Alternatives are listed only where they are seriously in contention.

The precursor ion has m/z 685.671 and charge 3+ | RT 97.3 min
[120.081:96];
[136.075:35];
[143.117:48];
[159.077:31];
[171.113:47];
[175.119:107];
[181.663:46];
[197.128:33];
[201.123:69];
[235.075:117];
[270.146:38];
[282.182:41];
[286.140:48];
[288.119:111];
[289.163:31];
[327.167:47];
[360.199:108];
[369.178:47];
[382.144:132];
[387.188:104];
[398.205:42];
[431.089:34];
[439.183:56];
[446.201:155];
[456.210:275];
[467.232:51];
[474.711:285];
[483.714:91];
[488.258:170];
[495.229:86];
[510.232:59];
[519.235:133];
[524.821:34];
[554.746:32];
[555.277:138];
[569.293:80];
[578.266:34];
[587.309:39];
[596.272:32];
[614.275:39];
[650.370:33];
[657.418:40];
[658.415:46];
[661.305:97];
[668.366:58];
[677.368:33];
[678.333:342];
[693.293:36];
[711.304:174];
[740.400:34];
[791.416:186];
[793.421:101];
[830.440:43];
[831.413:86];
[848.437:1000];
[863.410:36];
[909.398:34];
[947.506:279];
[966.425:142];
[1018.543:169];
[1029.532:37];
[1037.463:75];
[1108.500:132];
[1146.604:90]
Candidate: M(+15.99)SFITDPTGAAVGLW(+3.99)QANR
Conf.: 0.90
Modified residues: oxidation on M1 and oxidation to kynurenine on W15
Molecular formula: C89H139N25O29S
Monoisotopic mass: 2053.9891 Da
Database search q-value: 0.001
Protein match: Putative glyoxylase CFP32 (cfp32, P9WIR3)
Protein's organism: Mycobacterium tuberculosis
Order not shown by the fragments: M1-S2, P7-T8
Fragment assignments:
imm F: 120.081
int(AV-CO): 143.117
int(TG): 159.077
int(AV): 171.113
y1: 175.119
b2: 235.075
y2: 289.163
int(PTGA): 327.167
y3: 360.199
b3: 382.144
int(PTGAA): 398.205
a4: 467.232
y4: 488.258
b4: 495.229
b5-H2O: 578.266
b5: 596.272
y5-NH3: 661.305
y5: 678.333
b6-H2O: 693.293
b6: 711.304
y6: 791.416
y7-NH3: 831.413
y7: 848.437
b8: 909.398
y8: 947.506
b9: 966.425
y9: 1018.543
b10: 1037.463
b11: 1108.500
y11: 1146.604

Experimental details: Source species: Mycobacterium tuberculosis H37Rv. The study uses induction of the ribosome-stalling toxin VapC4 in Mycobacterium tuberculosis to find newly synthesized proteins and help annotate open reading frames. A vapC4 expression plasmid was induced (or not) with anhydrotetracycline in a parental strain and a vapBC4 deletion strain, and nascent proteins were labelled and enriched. Digested with trypsin. Source instrument: Orbitrap Eclipse.